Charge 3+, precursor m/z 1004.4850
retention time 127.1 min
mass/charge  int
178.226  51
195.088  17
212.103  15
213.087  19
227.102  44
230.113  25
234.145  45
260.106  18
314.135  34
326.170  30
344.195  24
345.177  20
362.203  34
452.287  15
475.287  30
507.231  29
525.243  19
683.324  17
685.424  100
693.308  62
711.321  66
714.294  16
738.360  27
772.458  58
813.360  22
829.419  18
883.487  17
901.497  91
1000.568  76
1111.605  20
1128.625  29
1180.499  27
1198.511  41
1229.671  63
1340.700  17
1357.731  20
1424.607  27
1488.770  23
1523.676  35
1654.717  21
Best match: GHTQTWPDTSSPEVMQTQVESPLLQSK
Match probability: 99%
Modified residues: none
Chemical formula: C129H203N35O46S
Monoisotopic mass: 3010.4342 Da
Mass error: -0.3 ppm
Matched intensity: 90%
Cleavages seen: 16 of 26
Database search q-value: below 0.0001
Protein: Serine/arginine repetitive matrix protein 2 (Srrm2, Q8BTI8)
Taxon: Mus musculus
Measured neutral mass: 3010.433 Da
Fragment annotation: b2 = 195.09, TQ-H2O internal = 212.10, PD internal = 213.09, PE internal = 227.10, TQ internal = 230.11, y2 = 234.15, MQ internal = 260.11, PDT internal = 314.14, PEV internal = 326.17, y3-H2O = 344.20, y3-NH3 = 345.18, y3 = 362.20, PLLQ internal = 452.29, y4 = 475.29, b5-H2O = 507.23, b5 = 525.24, a6 = 683.32, y6 = 685.42, b6-H2O = 693.31, b6 = 711.32, y7 = 772.46, y8-H2O = 883.49, y8 = 901.50, y9 = 1000.57, y10-NH3 = 1111.61, y10 = 1128.63, b11-H2O = 1180.50, b11 = 1198.51, y11 = 1229.67, y12-NH3 = 1340.70, y12 = 1357.73, b13 = 1424.61, y13 = 1488.77, b14 = 1523.68, b15 = 1654.72

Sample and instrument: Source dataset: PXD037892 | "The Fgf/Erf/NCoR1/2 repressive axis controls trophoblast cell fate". The origin of the sample is Mus musculus. The study asks how Fgf/Erk signalling inhibition in mouse trophoblast stem cells turns the repressor Erf into a partner of the NCoR1/2 co-repressor complex to drive differentiation. Flag-tagged Erf or Tbl1x was pulled down from nuclear extracts of PD0325901-treated cells and interactors were identified by mass spectrometry. These two runs are Tbl1x-3xFlag pull-downs after PD treatment. Sample details: strain: TSGFP trophoblast stem cell line; material: trophoblast stem cells; genotype: Tbl1x-3xFlag overexpression; treatment: PD0325901; dose: 3 µM; extract: anti-FLAG co-immunoprecipitation of nuclear extract, on-bead digest; method: Orbitrap Fusion Lumos. Protease: trypsin. The fragments were produced by HCD.